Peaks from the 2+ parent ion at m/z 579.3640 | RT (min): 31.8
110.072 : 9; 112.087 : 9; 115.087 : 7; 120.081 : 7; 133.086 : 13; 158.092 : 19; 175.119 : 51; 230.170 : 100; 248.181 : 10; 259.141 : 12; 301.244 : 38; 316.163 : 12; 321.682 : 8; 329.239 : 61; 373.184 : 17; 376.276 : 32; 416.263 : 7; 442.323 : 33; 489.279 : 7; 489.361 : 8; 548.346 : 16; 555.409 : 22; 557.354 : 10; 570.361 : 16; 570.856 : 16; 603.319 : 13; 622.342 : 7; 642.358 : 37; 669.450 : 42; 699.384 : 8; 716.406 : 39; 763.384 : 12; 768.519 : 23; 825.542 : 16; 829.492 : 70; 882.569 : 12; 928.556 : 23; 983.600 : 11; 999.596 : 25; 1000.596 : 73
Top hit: [+229.1629]-VILNVGGTR, high
PTMs: a TMT 6/10/11-plex tag on the N-terminus | Molecular formula: C48[13C]4H93N14[15N]O14 | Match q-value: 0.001 | Protein match: Voltage-gated potassium channel KCNC2 (Kcnc2, Q14B80) | Residues: 10-18 | Taxon: Mus musculus | Order not fixed by the main ion series: none
Peak annotations:
- 230.170: tag ion
- 829.492: y8
- 329.239: b1
- 175.119: y1
- 669.450: b4
- 716.406: y7
- 301.244: a1
- 442.323: b2
- 768.519: b5
- 555.409: b3
- 158.092: y1-17
- 373.184: y4-17
- 570.856: precursor-17^2
- 825.542: b6
- 570.361: precursor-18^2
- 603.319: y6
- 882.569: b7
- 316.163: y3-17
- 259.141: y2-17
- 112.087: immonium R-17
- 699.384: y7-17
- 489.279: y5

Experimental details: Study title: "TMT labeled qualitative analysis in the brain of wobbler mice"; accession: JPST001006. Biological source: Mus musculus. Recorded for this sample: material: brain; tmt mix: wobbler and wild type; fraction: 5. Proteins were digested with trypsin. Measured on Q Exactive.